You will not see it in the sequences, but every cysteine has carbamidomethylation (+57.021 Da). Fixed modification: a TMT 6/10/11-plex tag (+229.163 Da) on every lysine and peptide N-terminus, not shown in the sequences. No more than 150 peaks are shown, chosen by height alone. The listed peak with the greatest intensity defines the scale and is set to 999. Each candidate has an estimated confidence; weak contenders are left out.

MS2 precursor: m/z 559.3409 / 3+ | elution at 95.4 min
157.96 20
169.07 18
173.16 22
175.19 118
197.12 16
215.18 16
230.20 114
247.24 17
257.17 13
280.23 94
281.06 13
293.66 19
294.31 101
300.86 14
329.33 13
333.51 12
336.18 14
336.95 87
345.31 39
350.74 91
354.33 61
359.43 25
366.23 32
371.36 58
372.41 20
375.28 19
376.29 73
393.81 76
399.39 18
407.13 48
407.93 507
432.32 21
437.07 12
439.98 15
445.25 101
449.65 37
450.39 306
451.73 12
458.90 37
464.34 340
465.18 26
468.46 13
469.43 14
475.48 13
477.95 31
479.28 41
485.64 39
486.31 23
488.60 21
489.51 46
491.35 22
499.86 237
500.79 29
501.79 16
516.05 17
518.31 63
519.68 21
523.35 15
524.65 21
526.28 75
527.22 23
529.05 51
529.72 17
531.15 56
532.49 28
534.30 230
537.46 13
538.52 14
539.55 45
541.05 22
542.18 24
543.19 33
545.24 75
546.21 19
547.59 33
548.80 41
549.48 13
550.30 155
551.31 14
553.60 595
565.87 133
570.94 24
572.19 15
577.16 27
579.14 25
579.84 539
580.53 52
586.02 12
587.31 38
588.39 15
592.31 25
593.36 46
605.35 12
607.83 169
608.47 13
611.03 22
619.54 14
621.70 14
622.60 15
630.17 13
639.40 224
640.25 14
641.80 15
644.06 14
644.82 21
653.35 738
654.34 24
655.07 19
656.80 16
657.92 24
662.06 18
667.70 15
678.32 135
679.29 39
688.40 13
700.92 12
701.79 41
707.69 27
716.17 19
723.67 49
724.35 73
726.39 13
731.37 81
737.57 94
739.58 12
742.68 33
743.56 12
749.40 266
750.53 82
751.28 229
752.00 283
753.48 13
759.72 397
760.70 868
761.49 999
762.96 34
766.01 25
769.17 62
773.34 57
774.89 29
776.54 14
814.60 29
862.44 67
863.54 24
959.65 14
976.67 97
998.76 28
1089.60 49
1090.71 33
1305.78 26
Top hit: KLNIACFPVR
Reliability: 99%
Theoretical neutral mass: 1675.0009 Da | Error: -0.0 ppm | Backbone bonds with an ion: 8 of 9 | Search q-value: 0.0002 | Source protein: Acetyltransferase (PAPYR_2713, A0ABQ8URC8) | Location: 44-53 | Protein's organism: Paratrimastix pyriformis | Residues whose order the peaks leave open: P8-V9
Matched peaks: [(175.19, "y1"), (294.31, "b1 2+"), (350.74, "b2 2+"), (371.36, "y3"), (372.41, "y3 isotope"), (407.93, "b3 2+"), (464.34, "b4 2+"), (499.86, "b5 2+"), (518.31, "y4"), (553.60, "parent-H2O 3+"), (579.84, "b6 2+"), (653.35, "b7 2+"), (678.32, "y5"), (679.29, "y5 isotope"), (749.40, "y6"), (750.53, "y6 isotope"), (751.28, "b9 2+"), (814.60, "b3"), (862.44, "y7"), (863.54, "y7 isotope"), (976.67, "y8"), (998.76, "b5"), (1089.60, "y9"), (1090.71, "y9 isotope"), (1305.78, "b7")]

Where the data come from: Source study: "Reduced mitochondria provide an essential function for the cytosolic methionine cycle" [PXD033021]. The biological material was derived from Paratrimastix pyriformis. Sample details: material: cells; tmt channels: differential centrifugation subcellular fractions (LOPIT). The digest was prepared with trypsin. Fragmentation was carried out by CID, with Orbitrap Fusion as the instrument. MS2 resolution: low (0.5 m/z tolerance).